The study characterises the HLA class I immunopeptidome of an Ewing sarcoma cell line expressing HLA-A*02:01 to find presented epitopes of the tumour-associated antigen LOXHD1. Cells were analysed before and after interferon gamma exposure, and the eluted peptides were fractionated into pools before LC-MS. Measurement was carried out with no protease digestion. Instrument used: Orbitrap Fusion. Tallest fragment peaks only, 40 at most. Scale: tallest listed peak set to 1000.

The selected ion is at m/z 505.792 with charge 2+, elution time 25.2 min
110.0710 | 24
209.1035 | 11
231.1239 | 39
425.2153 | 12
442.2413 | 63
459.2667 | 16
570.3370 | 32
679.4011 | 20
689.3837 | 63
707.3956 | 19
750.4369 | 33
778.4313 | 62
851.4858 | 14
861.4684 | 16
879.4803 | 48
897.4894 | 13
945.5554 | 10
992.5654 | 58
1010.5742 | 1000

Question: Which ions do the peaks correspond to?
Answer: b4 = 442.2413, b5 = 570.3370, b6 = 707.3956, b7 = 778.4313, b8 = 879.4803, b4-NH3 = 425.2153, b6-H2O = 689.3837, b8-H2O = 861.4684, a6 = 679.4011, a7 = 750.4369, a8 = 851.4858, precursor = 1010.5742, immonium H = 110.0710

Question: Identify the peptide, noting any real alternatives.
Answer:
  RLGDKHATL (99%)

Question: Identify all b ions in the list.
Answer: b4, b5, b6, b7 and b8.

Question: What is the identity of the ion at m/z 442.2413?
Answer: mz=442.2413; ion=b4; description=the first 4 residues (RLGD), charge 1+

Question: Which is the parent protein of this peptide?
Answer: Transcription intermediary factor 1-beta (TRIM28, Q13263), residues 262 to 270.